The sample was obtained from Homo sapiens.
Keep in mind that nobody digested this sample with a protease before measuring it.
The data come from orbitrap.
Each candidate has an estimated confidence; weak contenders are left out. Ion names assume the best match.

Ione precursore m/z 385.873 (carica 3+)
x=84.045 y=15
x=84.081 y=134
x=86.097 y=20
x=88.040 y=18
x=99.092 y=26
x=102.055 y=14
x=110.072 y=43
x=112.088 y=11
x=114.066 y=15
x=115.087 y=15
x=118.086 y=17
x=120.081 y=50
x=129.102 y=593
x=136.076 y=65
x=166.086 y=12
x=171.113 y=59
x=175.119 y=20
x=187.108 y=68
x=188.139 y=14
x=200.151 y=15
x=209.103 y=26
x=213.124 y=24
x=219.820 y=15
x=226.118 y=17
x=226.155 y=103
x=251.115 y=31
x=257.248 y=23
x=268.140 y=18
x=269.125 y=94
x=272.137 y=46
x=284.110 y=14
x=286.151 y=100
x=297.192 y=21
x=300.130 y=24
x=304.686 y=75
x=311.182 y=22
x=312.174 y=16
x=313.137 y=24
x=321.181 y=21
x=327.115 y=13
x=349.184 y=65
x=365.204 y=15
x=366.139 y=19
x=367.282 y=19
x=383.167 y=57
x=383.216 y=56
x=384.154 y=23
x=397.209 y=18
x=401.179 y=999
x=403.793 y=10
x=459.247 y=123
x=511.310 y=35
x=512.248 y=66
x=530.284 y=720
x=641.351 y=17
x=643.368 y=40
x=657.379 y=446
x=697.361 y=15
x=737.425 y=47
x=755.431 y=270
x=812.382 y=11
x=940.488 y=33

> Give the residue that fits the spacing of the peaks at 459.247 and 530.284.
Gap 71.037: alanine (A), residue mass 71.037.

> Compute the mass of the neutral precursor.
1154.597 Da, found by subtracting 1.00728 from the m/z and multiplying the difference by 3.

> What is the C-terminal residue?
Phenylalanine, written F.

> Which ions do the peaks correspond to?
[(84.045, "imm. E-H2O"), (84.081, "imm. K-NH3"), (88.040, "imm. D"), (102.055, "a1"), (110.072, "imm. H"), (112.088, "imm. R-NH3"), (120.081, "imm. F"), (166.086, "y1"), (209.103, "internal AH"), (226.155, "internal PK"), (268.140, "b2-H2O"), (269.125, "b2-NH3"), (272.137, "internal RD"), (286.151, "b2"), (297.192, "internal PKA"), (321.181, "y5-NH3^2"), (349.184, "b6^2"), (365.204, "internal AHR"), (383.167, "b3-H2O"), (384.154, "b3-NH3"), (401.179, "b3"), (459.247, "y3"), (530.284, "y4"), (641.351, "y5-NH3"), (697.361, "b6"), (755.431, "y6")]

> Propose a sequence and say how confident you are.
ERDPKAHRF [near certain]

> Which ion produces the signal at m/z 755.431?
Peak m/z 755.431 -> y6: the last 6 residues (PKAHRF), charge 1+.